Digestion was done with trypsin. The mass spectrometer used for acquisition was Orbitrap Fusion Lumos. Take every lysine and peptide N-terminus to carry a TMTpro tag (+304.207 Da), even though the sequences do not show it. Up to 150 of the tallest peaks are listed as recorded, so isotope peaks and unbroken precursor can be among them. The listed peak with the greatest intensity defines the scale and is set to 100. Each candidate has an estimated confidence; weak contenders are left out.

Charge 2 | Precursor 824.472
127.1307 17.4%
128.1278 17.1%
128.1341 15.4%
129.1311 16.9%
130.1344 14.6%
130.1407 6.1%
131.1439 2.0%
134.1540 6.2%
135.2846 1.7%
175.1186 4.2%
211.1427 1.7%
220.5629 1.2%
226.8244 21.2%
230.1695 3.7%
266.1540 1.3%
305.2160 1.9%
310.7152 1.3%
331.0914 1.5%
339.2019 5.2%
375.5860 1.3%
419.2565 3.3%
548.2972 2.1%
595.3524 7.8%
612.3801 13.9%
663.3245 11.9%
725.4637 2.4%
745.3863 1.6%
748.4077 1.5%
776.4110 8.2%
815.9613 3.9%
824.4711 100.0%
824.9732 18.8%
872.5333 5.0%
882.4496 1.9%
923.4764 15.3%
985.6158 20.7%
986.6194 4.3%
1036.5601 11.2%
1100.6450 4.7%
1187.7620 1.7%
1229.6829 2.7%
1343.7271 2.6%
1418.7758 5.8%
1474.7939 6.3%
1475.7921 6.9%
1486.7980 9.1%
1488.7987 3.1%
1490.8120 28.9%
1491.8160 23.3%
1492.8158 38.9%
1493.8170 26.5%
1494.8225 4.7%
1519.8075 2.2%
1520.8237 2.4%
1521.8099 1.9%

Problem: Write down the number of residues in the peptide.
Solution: Its length is 11 residues.

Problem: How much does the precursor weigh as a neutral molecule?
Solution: The expression (m/z − 1.00728) × 2 evaluates to 1646.929 Da.

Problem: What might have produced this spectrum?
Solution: NEDIFIPLQVR, 0.99

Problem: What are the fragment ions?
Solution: 175.1186 y1+, 612.3801 y5+, 725.4637 y6+, 872.5333 y7+, 985.6158 y8+, 1100.6450 y9+, 1229.6829 y10+, 419.2565 b1+, 548.2972 b2+, 663.3245 b3+, 776.4110 b4+, 923.4764 b5+, 1036.5601 b6+, 595.3524 y5-NH3+, 815.9613 prec-NH3++, 824.4711 prec++, 211.1427 internal-IP, 339.2019 internal-PLQ, 305.2160 intact tag, 127.1307 tag reporter, 128.1278 tag reporter, 128.1341 tag reporter, 129.1311 tag reporter, 130.1344 tag reporter, 130.1407 tag reporter, 131.1439 tag reporter, 134.1540 tag reporter, 824.9732 prec++ iso1, 986.6194 y8+ iso1